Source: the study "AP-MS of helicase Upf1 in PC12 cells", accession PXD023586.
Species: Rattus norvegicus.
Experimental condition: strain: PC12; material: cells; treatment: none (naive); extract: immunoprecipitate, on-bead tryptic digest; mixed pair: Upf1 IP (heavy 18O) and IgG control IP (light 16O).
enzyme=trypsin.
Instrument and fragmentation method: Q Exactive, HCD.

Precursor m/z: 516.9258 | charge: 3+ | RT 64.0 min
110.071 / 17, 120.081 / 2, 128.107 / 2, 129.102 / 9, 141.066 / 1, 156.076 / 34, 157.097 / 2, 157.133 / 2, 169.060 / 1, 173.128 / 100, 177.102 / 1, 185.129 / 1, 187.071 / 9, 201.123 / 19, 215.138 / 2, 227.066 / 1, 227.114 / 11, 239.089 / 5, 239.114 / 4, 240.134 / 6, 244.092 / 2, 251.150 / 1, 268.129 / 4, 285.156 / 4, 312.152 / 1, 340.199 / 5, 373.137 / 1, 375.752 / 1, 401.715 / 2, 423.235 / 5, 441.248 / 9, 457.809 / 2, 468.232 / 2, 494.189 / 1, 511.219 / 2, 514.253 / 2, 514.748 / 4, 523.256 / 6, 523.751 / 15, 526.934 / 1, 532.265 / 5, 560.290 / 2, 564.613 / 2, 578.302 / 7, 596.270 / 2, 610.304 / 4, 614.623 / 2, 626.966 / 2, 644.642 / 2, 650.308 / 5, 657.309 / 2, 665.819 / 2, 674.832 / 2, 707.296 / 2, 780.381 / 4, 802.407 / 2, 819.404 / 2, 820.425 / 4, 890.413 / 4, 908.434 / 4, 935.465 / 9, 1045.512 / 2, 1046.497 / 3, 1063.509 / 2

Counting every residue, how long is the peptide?
14 residues.

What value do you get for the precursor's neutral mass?
1547.756 Da [(m/z − 1.00728) × 3].

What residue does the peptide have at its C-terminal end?
Residue: histidine (H).

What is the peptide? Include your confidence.
SLEGVQDELHTLAH
Confidence: 0.99

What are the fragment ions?
y1: 156.076
y2: 227.114
y3: 340.199
y4: 441.248
y5: 578.302
y7: 820.425
y8: 935.465
y8(2+): 468.232
y9: 1063.509
y9(2+): 532.265
y11(2+): 610.304
y12(2+): 674.832
b2: 201.123
y4-H2O: 423.235
y5-H2O: 560.290
y7-H2O: 802.407
y7-H2O(2+): 401.715
y9-H2O: 1045.512
y9-NH3: 1046.497
y9-H2O(2+): 523.256
y9-NH3(2+): 523.751
y12-H2O(2+): 665.819
b3-H2O: 312.152
a2: 173.128
GV-CO internal: 129.102
GV internal: 157.097
LA-CO internal: 157.133
EG-H2O internal: 169.060
LA internal: 185.129
EG internal: 187.071
TL internal: 215.138
HT internal: 239.114
QD internal: 244.092
LH internal: 251.150
GVQ internal: 285.156
QDE internal: 373.137
imm H: 110.071

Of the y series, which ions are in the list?
y1, y2, y3, y4, y5, y7, y8, y9, y11 and y12.

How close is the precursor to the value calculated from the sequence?
The error is -1.6 ppm, given a calculated m/z of 516.9266.

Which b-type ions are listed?
b2.